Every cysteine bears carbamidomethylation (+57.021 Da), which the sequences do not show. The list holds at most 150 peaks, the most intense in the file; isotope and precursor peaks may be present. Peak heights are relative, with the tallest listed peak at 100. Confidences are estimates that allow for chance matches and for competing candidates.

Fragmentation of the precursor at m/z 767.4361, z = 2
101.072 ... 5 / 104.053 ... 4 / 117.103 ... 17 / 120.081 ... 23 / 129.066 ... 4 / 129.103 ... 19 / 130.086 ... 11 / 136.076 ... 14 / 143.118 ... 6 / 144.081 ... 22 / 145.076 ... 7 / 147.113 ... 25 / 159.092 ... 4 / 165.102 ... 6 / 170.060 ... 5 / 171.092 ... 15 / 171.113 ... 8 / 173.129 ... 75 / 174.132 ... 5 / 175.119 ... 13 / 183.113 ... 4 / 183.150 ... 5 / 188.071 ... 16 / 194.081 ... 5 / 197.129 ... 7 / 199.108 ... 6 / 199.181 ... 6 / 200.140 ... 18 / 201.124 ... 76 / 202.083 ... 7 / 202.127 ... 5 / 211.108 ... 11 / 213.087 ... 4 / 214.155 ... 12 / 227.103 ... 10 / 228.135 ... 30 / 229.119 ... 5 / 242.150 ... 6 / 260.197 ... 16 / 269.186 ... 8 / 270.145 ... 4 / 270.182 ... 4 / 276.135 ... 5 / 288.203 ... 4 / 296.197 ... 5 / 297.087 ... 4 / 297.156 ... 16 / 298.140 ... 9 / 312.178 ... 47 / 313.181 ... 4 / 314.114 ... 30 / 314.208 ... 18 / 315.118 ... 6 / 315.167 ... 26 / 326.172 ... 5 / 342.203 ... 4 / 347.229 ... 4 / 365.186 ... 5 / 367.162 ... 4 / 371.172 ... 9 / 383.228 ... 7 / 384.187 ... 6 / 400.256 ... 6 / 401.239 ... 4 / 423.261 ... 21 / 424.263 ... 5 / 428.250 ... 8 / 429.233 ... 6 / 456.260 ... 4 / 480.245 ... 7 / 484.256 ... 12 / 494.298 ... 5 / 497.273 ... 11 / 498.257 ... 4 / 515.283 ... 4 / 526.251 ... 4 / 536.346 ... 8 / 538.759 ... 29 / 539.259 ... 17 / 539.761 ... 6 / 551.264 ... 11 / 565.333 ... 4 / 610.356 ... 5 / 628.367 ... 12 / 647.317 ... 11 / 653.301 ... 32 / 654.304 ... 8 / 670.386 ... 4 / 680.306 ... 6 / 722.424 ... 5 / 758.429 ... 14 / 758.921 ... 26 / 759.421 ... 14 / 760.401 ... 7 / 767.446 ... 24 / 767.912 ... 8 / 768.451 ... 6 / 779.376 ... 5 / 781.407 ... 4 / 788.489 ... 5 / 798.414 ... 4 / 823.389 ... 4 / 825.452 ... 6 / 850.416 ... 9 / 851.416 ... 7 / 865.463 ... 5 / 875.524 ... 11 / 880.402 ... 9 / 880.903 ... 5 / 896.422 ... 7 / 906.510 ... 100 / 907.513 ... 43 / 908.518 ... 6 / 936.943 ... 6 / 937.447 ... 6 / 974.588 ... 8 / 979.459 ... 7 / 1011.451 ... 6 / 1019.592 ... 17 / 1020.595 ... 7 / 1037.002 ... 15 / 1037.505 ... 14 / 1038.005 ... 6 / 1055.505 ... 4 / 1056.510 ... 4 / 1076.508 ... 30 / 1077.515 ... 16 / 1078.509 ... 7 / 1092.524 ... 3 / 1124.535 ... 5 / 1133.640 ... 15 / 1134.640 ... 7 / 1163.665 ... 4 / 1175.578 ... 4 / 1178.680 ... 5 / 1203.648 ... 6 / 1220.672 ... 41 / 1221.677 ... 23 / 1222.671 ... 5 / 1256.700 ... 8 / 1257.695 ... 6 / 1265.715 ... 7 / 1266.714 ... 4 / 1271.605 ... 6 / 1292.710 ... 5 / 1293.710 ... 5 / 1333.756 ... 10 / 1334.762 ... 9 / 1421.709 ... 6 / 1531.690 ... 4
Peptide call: SIISNLPSWIYLK
Assignment confidence: confident
Modifications: none | Theoretical neutral mass: 1532.8603 Da | Precursor error: -1.7 ppm | Share of listed intensity explained: 50% | Cleavages seen: 10 of 12 | Organism: Homo sapiens | Stretches of unproven order: S1-I2, P7-S8
Peak labels:
y1-H2O 129.103
y1-NH3 130.086
immonium Y 136.076
y1 147.113
immonium W 159.092
a2 173.129
a2 M+1 174.132
b2-H2O 183.113
int NL-CO 200.140
b2 201.124
int SN 202.083
b2 M+1 202.127
int NL 228.135
y2 260.197
b3-H2O 296.197
int ISN-H2O 297.156
b3 314.208
int ISN 315.167
int PSW 371.172
b4-H2O 383.228
b4 401.239
y3 423.261
y3 M+1 424.263
int IISN 428.250
int LPSW 484.256
b5-H2O 497.273
b5-NH3 498.257
b5 515.283
y4 536.346
b6-H2O 610.356
b6 628.367
int PSWIY 647.317
y5 722.424
precursor-H2O^2 758.429
precursor-NH3^2 758.921
precursor-NH3^2 M+1 759.421
int PSWIYL 760.401
y7 906.510
y7 M+1 907.513
y7 M+2 908.518
y8 1019.592
y8 M+1 1020.595
y9 1133.640
y9 M+1 1134.640
y10-NH3 1203.648
y10 1220.672
y10 M+1 1221.677
y10 M+2 1222.671
y11 1333.756
y11 M+1 1334.762

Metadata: Organism(s): Homo sapiens. Sample conditions: material: kidney tissue; method: LC-MS/MS, Q Exactive HF. Fragmented by HCD.